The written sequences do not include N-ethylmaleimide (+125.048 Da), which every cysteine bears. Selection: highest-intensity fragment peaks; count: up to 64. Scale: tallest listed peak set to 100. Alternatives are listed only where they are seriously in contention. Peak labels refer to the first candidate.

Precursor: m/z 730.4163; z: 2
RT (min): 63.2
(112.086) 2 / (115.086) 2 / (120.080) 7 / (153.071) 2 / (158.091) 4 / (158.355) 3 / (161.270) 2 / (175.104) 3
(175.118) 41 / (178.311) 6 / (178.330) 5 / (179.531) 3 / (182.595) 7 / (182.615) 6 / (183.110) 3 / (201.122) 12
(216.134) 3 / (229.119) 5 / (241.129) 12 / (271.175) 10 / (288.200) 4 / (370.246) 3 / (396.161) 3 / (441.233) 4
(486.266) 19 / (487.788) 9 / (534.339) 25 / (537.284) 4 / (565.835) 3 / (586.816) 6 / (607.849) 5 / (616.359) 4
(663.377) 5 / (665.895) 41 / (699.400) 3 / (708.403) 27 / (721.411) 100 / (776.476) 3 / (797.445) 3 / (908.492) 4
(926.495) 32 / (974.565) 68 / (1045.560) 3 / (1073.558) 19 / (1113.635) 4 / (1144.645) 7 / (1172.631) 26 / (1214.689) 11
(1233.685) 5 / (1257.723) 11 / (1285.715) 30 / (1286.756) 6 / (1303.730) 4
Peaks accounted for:
112.086 immonium R-17
120.080 immonium F
158.091 y1-17
175.118 y1
201.122 a2
229.119 b2
271.175 y2-17
288.200 y2
370.246 y3-17
441.233 int. PTLE
486.266 b4
487.788 y8^2+
534.339 y4
537.284 b9^2+
565.835 y9^2+
586.816 b10^2+
607.849 y10-17^2+
616.359 y10^2+
663.377 y5
665.895 y11^2+
721.411 parent-18^2+
776.476 y6
797.445 b7
908.492 b8-18
926.495 b8
974.565 y8
1045.560 a9
1073.558 b9
1113.635 y9-17
1172.631 b10
1214.689 y10-17
1257.723 a11
1285.715 b11
Candidates, best first:
1. EVTRPTLEFVIR 99%
Modifications: none | Intensity explained: 82% | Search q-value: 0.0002 | Observed mass: 1458.818 Da | Order not shown by the fragments: P5-T6

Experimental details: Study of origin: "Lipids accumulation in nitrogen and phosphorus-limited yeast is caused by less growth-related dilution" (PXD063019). The study's record names Yarrowia lipolytica and Rhodotorula toruloides. Protease for the digest: trypsin. MS2 fragmentation method: HCD.